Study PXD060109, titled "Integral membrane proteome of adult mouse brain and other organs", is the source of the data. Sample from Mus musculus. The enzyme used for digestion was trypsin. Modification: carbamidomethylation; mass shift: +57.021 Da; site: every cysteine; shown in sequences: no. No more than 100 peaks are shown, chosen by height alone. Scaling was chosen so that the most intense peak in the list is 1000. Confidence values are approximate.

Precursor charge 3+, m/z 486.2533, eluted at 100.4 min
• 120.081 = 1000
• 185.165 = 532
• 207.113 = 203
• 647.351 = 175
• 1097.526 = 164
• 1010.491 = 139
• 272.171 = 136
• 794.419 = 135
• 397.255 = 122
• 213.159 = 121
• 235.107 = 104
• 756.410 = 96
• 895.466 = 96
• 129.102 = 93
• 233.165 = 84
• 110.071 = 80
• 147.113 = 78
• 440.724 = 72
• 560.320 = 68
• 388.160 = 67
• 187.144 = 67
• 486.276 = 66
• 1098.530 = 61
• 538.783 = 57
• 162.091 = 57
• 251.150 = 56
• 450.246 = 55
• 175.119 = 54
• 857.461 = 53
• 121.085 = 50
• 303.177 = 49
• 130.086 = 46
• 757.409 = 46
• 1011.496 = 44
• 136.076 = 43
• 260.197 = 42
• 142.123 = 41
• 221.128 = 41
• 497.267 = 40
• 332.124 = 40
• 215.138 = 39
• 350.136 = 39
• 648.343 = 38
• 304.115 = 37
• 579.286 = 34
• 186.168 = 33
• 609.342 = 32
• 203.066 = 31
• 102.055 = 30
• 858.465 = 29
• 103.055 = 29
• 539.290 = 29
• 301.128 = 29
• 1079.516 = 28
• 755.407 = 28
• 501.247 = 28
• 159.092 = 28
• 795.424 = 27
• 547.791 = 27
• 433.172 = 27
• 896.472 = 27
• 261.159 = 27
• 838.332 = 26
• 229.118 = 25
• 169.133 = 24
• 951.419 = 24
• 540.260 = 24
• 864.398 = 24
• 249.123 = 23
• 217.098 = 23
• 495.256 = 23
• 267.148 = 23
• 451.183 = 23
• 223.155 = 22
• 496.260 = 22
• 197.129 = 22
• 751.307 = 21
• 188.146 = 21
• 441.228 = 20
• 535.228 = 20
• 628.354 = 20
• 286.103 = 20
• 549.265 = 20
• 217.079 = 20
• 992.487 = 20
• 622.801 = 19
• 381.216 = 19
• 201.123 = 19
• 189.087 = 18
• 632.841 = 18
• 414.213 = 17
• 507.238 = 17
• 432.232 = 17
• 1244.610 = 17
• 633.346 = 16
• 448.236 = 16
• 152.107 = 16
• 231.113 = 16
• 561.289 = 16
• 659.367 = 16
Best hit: VIFSDTFSYHLK, 0.99
Modified residues: none
Formula: C70H101N15O19
Monoisotopic mass: 1455.7398 Da
Precursor mass error: -1.2 ppm
Intensity explained: 71%
Species: Mus musculus
Precursor neutral mass: 1455.738 Da
Interpreted peaks:
ion	m/z
y1	147.113
y2	260.197
y3	397.255
y4	560.320
y5	647.351
y6	794.419
y7	895.466
y7++	448.236
y8	1010.491
y9	1097.526
y9++	549.265
y10++	622.801
b2	213.159
y1-H2O	129.102
y1-NH3	130.086
y8-H2O	992.487
y9-H2O	1079.516
y9-H2O++	540.260
a2	185.165
internal-SD	203.066
internal-FS-CO	207.113
internal-FS-H2O	217.098
internal-TF-CO	221.128
internal-HL-CO	223.155
internal-TF-H2O	231.113
internal-IF-CO	233.165
internal-FS	235.107
internal-TF	249.123
internal-HL	251.150
internal-IF	261.159
internal-SDT-H2O	286.103
internal-YH	301.128
internal-SDT	304.115
internal-FSD-H2O	332.124
internal-FSD	350.136
internal-SYH	388.160
internal-YHL	414.213
internal-FSDT	451.183
internal-SYHL	501.247
internal-FSYH	535.228
imm(H)	110.071
imm(F)	120.081
imm(Y)	136.076
imm(F) isotope	121.085
a2 isotope	186.168
y6 isotope	795.424
y7 isotope	896.472
y8 isotope	1011.496
y9 isotope	1098.530